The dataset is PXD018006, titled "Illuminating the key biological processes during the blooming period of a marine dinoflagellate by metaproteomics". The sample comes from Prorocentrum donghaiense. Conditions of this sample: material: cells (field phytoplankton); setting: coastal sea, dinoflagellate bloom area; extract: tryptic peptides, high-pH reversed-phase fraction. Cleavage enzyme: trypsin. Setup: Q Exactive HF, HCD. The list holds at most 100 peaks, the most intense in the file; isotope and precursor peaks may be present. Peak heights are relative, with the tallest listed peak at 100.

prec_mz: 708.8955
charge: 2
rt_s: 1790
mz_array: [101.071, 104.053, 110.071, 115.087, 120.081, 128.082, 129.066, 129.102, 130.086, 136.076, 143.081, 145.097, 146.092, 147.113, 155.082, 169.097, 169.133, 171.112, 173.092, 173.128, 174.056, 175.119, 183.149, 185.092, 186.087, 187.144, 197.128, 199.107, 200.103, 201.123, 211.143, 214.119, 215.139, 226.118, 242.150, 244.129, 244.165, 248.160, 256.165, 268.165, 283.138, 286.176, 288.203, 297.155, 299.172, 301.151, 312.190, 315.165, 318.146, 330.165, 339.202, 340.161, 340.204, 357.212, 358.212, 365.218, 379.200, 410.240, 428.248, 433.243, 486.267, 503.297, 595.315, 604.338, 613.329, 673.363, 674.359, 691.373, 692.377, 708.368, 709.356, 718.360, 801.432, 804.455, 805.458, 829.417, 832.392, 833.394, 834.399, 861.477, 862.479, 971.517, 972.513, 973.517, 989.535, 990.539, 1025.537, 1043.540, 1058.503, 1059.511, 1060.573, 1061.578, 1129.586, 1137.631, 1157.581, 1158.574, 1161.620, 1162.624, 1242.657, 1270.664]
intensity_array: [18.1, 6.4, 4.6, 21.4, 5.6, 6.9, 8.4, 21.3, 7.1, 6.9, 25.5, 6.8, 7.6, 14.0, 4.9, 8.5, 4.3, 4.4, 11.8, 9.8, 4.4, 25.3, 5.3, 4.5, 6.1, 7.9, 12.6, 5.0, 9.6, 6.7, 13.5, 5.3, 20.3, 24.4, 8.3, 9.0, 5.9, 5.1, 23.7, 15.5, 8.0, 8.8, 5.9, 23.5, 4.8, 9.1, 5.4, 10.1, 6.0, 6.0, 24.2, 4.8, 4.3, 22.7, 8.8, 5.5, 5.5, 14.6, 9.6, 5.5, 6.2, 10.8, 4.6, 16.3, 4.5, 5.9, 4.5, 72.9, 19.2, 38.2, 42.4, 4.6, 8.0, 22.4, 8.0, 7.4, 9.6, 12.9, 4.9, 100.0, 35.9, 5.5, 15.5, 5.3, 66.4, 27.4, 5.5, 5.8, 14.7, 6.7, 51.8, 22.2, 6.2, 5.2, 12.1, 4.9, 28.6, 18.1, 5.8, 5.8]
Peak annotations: 175.12 is y1 +R | 288.20 is y2 +L | 503.30 is y4 +SQ | 604.34 is y5 +T | 691.37 is y6 +S | 804.46 is y7 +I | 861.48 is y8 +G | 989.54 is y9 +Q | 1060.57 is y10 +A | 1161.62 is y11 +T | 143.08 is b2 +AA | 256.17 is b3 +L | 357.21 is b4 +T | 428.25 is b5 +A | 613.33 is b7 +QG | 1129.59 is b12 | 1242.66 is b13 +L | 486.27 is y4-NH3 | 971.52 is y9-H2O | 972.51 is y9-NH3 | 1043.54 is y10-NH3 | 339.20 is b4-H2O | 410.24 is b5-H2O | 595.32 is b7-H2O | 115.09 is a2 | 145.10 is int(TA-CO) | 155.08 is int(TA-H2O) | 171.11 is int(GI) | 173.09 is int(TA) | 173.13 is int(IS-CO) | 186.09 is int(QG) | 187.14 is int(LT-CO) | 197.13 is int(LT-H2O) | 200.10 is int(AQ) | 201.12 is int(IS) | 215.14 is int(LT) | 242.15 is int(QL) | 268.17 is int(ALT-H2O) | 283.14 is int(TAQ-H2O) | 286.18 is int(ALT) | 299.17 is int(QGI) | 301.15 is int(TAQ) | 101.07 is Imm-Q | 340.20 is b4-H2O isotope | 358.21 is b4 isotope | 692.38 is y6 isotope | 805.46 is y7 isotope | 862.48 is y8 isotope | 973.52 is y9-NH3 isotope | 990.54 is y9 isotope | 1061.58 is y10 isotope | 1162.62 is y11 isotope
Sequence: AALTAQGISTSQLR
Probability correct: 0.99
Formula: C59H105N19O21
Monoisotopic mass: 1415.7732 Da
Protein: Lipocalin/cytosolic fatty-acid binding domain-containing protein (PCOR1329_LOCUS30970, A0ABN9SMX4)
Neutral mass: 1415.776 Da
Order taken from the database: S11-Q12